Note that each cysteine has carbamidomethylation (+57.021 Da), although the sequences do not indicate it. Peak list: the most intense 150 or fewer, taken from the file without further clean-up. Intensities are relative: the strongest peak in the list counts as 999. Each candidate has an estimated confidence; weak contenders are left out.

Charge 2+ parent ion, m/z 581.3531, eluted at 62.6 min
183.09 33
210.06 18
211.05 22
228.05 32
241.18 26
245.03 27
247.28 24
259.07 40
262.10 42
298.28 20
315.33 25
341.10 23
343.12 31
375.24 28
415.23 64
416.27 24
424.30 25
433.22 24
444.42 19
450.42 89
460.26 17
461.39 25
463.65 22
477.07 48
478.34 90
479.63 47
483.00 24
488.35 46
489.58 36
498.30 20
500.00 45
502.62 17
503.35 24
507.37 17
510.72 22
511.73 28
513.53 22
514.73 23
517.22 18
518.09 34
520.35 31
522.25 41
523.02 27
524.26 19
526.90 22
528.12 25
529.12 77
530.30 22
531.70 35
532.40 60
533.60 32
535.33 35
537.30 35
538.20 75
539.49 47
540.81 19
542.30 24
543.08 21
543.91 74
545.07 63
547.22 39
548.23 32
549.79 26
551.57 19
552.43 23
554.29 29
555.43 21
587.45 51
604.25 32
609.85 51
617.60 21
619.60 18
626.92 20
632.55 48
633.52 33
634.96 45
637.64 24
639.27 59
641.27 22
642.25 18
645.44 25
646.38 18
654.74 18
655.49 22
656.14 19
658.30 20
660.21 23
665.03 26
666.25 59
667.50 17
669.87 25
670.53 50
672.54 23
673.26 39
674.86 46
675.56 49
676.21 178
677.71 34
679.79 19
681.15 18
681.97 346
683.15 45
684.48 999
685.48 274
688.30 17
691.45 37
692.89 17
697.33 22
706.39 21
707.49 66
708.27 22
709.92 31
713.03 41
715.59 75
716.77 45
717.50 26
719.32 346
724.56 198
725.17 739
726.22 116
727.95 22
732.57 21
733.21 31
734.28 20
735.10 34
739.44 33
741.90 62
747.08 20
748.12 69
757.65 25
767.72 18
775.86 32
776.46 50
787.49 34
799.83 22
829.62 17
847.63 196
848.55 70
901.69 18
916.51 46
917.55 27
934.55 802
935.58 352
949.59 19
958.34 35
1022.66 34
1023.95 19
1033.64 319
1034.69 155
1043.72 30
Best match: KVSYPVIIRS - very high, 99%
Precursor mass error: -0.1 ppm
Cleavages seen: 8 of 9
Precursor neutral mass: 1160.692 Da
Order not shown by the fragments: R9-S10
Explained peaks: y6 = 684.48, y8 = 934.55, y8 M+1 = 935.58, y9 = 1033.64, y6 M+1 = 685.48, y7 = 847.63, y9 M+1 = 1034.69, b4 = 478.34, a4 = 450.42, y7 M+1 = 848.55, y5 = 587.45, y8-H2O = 916.51, y4 = 488.35, y2 = 262.10, b7 = 787.49, y3 = 375.24, b3 = 315.33, b3-NH3 = 298.28

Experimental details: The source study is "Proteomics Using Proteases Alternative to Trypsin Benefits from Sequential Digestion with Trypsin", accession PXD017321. Organism: Schizosaccharomyces pombe OY26. Recorded for this sample: strain: oy26; material: whole cell lysate; extract: in-gel digest with GluC. The peptides result from digestion with Glu-C. The peptide ions were fragmented by CID; the mass spectrometer was LTQ Orbitrap Elite. Low-resolution MS/MS; allow 0.5 m/z on fragment masses.